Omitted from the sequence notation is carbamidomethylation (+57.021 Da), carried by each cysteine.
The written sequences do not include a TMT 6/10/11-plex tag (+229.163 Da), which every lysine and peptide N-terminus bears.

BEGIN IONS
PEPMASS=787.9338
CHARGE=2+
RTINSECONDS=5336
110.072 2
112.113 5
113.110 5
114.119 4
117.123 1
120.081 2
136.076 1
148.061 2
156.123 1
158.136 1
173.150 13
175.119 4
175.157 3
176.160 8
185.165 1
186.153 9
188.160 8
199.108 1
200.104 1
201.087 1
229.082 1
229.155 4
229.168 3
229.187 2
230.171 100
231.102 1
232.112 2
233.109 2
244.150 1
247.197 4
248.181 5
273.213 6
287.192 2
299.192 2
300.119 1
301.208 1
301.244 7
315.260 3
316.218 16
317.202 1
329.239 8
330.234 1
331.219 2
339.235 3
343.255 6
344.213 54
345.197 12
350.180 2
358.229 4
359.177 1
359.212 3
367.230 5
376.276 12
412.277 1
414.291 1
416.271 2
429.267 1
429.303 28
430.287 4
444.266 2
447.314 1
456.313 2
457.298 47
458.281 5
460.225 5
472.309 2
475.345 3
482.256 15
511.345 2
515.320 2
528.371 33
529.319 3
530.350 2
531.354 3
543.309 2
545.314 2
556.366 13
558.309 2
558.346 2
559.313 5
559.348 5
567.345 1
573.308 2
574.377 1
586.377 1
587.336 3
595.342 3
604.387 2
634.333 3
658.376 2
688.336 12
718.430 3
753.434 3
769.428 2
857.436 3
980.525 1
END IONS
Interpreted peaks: 376.276 -> y1 | 475.345 -> y2 | 604.387 -> y3 | 718.430 -> y4 | 980.525 -> y6 | 367.230 -> b1 | 482.256 -> b2 | 595.342 -> b3 | 857.436 -> b5 | 586.377 -> y3-H2O | 339.235 -> a1 | 567.345 -> a3 | 110.072 -> imm H | 120.081 -> imm F | 230.171 -> whole tag
What it could be: {"HDIFDNEVK": 0.90}
Mods: only the fixed ones
Calculated monoisotopic mass: 1573.8506 Da
Intensity explained: 26%
Bond coverage: 7 of 8
Neutral mass: 1573.853 Da

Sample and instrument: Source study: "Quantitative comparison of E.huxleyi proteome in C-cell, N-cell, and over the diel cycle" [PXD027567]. Organism: Emiliania huxleyi. Protease for the digest: trypsin. Peptides were fragmented with HCD and the spectra were recorded on Q Exactive HF.